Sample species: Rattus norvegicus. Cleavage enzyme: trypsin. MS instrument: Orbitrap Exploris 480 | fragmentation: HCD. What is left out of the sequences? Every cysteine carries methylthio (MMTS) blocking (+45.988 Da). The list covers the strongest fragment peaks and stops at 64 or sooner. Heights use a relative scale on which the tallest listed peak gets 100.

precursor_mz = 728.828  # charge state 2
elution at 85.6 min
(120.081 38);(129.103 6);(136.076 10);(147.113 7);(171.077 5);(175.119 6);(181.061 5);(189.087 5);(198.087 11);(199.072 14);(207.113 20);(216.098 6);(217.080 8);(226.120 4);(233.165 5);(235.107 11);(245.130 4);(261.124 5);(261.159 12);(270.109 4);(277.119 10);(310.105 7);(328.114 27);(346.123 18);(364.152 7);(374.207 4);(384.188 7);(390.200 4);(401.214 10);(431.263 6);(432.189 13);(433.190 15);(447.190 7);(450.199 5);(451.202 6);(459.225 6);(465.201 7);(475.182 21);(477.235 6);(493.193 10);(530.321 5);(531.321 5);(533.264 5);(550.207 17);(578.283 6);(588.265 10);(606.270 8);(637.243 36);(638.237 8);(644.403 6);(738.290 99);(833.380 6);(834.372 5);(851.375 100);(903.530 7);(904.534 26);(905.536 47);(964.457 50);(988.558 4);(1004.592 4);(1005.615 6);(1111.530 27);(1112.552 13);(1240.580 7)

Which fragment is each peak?
175.119  y1 +R
401.214  y3 +PE
550.207  y4 +C
637.243  y5 +S
738.290  y6 +T
851.375  y7 +L
964.457  y8 +L
1111.530  y9 +F
1240.580  y10 +E
217.080  b2 +ES
346.123  b3 +E
493.193  b4 +F
606.270  b5 +L
384.188  y3-NH3
199.072  b2-H2O
328.114  b3-H2O
475.182  b4-H2O
588.265  b5-H2O
189.087  a2
465.201  a4
578.283  a5
233.165  FL-CO internal
261.159  FL internal
277.119  EF internal
364.152  SEF internal
390.200  EFL internal
477.235  SEFL internal
120.081  imm F

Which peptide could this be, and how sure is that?
ESEFLLTSCPER, probability 0.99

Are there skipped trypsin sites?
None were missed.

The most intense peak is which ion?
The peak at m/z 851.375 is y7: the last 7 residues (LTSCPER), charge 1+.